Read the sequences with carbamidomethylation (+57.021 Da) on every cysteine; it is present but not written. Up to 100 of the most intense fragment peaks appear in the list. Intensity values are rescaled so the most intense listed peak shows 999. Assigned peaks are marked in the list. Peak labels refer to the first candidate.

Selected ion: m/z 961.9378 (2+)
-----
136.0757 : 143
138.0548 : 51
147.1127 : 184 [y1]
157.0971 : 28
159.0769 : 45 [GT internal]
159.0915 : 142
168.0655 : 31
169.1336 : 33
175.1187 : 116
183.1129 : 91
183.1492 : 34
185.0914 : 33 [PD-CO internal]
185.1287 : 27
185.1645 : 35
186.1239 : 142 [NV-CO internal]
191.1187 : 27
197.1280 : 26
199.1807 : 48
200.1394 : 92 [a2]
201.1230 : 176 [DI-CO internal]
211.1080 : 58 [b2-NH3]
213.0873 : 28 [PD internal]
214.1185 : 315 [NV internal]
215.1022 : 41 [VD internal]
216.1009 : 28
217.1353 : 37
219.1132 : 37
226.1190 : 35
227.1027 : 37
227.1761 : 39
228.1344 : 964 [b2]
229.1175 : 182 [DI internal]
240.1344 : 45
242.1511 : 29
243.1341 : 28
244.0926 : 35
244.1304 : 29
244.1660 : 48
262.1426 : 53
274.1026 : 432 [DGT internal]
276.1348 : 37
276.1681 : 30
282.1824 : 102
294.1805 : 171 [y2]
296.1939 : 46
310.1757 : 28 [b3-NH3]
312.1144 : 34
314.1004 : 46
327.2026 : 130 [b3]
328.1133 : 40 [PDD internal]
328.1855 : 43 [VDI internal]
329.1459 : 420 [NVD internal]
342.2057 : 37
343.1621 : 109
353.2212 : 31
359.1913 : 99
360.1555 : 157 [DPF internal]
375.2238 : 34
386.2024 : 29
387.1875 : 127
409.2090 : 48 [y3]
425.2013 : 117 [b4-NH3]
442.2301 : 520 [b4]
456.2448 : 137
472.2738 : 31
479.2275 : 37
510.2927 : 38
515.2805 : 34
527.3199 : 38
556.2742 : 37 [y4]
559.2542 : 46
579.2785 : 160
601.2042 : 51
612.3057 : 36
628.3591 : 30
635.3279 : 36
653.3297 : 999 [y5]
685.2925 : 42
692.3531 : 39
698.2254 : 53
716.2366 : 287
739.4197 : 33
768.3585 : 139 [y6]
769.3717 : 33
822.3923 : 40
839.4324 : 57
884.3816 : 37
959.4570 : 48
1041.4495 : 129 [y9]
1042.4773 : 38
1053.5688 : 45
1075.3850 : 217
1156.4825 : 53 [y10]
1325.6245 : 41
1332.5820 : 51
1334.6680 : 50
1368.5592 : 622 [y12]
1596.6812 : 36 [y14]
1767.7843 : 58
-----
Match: INVDIPDDGTDDPFDFK (prob. 0.99)
Mods: none; Protein match: Aminotransferase class I/classII large domain-containing protein (DPMN_152896, A0A9D4FMR8); Location: 349-365; Taxon: Dreissena polymorpha; Neutral mass: 1921.861 Da; Residues whose order the peaks leave open: I1-N2, P6-D7, G9-D11

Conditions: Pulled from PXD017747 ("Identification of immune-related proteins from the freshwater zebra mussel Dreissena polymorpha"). In terms of species, the sample is from Dreissena polymorpha. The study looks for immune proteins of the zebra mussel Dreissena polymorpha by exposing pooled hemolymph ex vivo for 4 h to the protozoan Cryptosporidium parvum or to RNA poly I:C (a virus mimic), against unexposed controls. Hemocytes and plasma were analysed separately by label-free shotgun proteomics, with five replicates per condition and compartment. Proteins were proteolysed with trypsin. Instrument | Q Exactive HF.